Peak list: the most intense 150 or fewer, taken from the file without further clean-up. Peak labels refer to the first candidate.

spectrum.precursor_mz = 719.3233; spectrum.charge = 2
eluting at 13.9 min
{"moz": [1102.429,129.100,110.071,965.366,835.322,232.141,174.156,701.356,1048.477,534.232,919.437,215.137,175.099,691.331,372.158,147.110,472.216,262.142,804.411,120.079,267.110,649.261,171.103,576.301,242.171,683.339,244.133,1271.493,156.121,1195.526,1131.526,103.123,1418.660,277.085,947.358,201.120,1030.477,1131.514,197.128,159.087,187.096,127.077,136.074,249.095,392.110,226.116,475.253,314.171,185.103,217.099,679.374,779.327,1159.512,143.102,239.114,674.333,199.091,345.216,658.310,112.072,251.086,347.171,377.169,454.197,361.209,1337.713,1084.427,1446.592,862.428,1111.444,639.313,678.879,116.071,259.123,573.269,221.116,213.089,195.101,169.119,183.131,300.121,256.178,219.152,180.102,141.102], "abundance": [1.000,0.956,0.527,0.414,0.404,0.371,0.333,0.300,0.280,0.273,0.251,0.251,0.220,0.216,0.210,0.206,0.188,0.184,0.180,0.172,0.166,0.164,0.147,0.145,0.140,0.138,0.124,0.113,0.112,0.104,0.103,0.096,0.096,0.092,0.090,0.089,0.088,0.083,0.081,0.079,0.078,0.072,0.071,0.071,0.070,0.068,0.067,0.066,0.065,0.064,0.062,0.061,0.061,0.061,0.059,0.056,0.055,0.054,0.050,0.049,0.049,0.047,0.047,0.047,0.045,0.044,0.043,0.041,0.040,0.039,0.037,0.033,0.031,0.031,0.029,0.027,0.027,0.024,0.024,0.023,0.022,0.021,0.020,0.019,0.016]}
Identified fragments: 147.110 (y1 +K) | 262.142 (y2 +D) | 361.209 (y3 +V) | 475.253 (y4 +N) | 576.301 (y5 +T) | 691.331 (y6 +D) | 804.411 (y7 +L) | 919.437 (y8 +D) | 1048.477 (y9 +E) | 1195.526 (y10 +M[Oxidation]) | 244.133 (y2-H2O) | 1030.477 (y9-H2O) | 1131.526 (y10-CH4SO) | 372.158 (b3-H2O) | 215.137 (a2) | 392.110 (internal M[Oxidation]ED)
Peptide: EIM[Oxidation]EDLDTNVDK
Match probability: 99%
Close rivals: none close
Chemical formula: C58H96N14O26S; Calculated monoisotopic mass: 1436.6341 Da; Precursor error: -1.4 ppm; Intensity explained: 22%; Backbone bonds with an ion: 10 of 11; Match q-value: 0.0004; Peptide ends: one end was not made by the enzyme; Residues whose order the peaks leave open: E1-I2

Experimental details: For digestion, trypsin was used.